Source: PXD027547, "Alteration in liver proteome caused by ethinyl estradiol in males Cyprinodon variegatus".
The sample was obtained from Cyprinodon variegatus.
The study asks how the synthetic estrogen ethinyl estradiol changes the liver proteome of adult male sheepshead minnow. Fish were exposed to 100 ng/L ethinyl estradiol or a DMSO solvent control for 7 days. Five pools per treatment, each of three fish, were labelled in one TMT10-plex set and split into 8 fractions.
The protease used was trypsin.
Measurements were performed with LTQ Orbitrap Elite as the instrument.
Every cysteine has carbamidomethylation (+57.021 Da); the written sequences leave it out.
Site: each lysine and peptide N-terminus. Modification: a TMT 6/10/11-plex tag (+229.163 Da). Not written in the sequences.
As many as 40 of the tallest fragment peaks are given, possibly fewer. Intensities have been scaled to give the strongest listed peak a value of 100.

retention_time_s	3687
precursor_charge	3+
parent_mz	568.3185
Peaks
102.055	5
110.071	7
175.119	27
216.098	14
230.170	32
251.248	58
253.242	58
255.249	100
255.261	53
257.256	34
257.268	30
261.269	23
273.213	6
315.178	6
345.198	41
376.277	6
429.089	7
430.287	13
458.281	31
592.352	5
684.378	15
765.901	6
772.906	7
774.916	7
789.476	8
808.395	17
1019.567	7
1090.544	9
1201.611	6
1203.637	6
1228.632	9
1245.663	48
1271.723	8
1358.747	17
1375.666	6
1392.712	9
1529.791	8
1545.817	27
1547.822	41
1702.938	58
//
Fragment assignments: 102.06 is imm E; 175.12 is y1; 230.17 is cleaved tag; 345.20 is b1; 430.29 is a2; 458.28 is b2; 684.38 is b4; 789.48 is y4; 1019.57 is y6; 1228.63 is y8-NH3; 1245.66 is y8; 1271.72 is b7; 1358.75 is y9; 1702.94 is precursor
Candidates, best first:
- DLPETEKQER 99%
Modified residues: only the fixed ones; Intensity explained: 36%; Bonds covered: 6 of 9; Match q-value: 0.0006; Precursor neutral mass: 1701.934 Da; Residues whose order the peaks leave open: P3-E4, T5-E6, Q8-E9